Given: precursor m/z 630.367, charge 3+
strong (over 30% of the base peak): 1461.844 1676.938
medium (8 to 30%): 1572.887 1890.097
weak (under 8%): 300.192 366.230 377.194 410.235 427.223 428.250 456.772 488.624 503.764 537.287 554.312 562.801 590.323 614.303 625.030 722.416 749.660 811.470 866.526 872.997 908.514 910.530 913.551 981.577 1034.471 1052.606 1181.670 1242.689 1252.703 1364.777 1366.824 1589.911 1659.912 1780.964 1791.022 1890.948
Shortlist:
1. VLSQPLAQAAVK[hydroxyisobutyryl]LEHAK [0.90]
Molecular formula: C85H145N23O25
Matched intensity: 74%
Taxon: Mus musculus
Order not shown by the fragments: V1-L2, L6-Q8, K12-K17
Peaks accounted for: 300.192 (b3) | 410.235 (b4-18) | 428.250 (b4) | 722.416 (y13-18^2+) | 811.470 (y6) | 908.514 (b9) | 910.530 (y7) | 981.577 (y8) | 1052.606 (y9) | 1364.777 (y12) | 1461.844 (y13) | 1572.887 (y14-17) | 1589.911 (y14) | 1659.912 (y15-17) | 1676.938 (y15)

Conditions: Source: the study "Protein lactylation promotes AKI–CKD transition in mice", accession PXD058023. The sample comes from Mus musculus. Conditions of this sample: material: kidney. Enzymatic digestion was performed using trypsin. Recorded on timsTOF Pro. Charge deconvolution was applied to those fragments whose charge was readable.